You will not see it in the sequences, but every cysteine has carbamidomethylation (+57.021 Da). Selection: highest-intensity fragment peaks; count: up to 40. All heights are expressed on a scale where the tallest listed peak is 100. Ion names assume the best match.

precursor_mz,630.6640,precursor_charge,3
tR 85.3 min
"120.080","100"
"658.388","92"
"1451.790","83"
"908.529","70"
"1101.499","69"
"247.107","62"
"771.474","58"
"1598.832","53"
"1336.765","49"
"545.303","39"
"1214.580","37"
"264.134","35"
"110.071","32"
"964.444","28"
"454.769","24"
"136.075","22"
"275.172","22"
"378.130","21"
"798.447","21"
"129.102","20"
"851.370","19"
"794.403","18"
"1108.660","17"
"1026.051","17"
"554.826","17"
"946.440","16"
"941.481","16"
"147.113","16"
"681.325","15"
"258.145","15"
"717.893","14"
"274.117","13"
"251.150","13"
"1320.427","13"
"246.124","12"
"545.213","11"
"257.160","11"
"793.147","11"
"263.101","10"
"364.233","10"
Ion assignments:
immonium H: 110.071
immonium F: 120.080
y1-H2O: 129.102
immonium Y: 136.075
y1: 147.113
int(LH): 251.150
y2-H2O: 257.160
y2-NH3: 258.145
int(FD): 263.101
a2: 264.134
b2-H2O: 274.117
y2: 275.172
int(LHI): 364.233
int(FDD): 378.130
y8^2+: 454.769
y5: 545.303
y10^2+: 554.826
y6: 658.388
y13-NH3^2+: 717.893
y7: 771.474
b7-H2O: 851.370
y8: 908.529
b8-H2O: 964.444
b9-H2O: 1101.499
y10: 1108.660
b10-H2O: 1214.580
y12: 1336.765
y13: 1451.790
y14: 1598.832
Hits:
* QYFDDLSLHIIAAQQK (prob. 0.99)
Mods: none
Molecular formula: C86H132N22O26
Precursor error: +1.0 ppm
Cleavages seen: 10 of 15
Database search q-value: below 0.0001
Protein match: TelA-like protein SAV1406 (SAV1406, P60107)
Protein positions: 167-182

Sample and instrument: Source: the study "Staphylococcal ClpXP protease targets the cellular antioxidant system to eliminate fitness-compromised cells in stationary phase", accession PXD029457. Sampled organism(s): Staphylococcus aureus. The study asks how Staphylococcus aureus maintains population fitness in stationary phase after growth with excess glucose, proposing that acetate-induced protein damage triggers ClpXP-dependent cell death by degrading antioxidant capacity. Proteomes of a clpP mutant and wild type were compared in stationary phase, with three biological replicates per group. The protease here was trypsin. Data acquired on Orbitrap Fusion Lumos.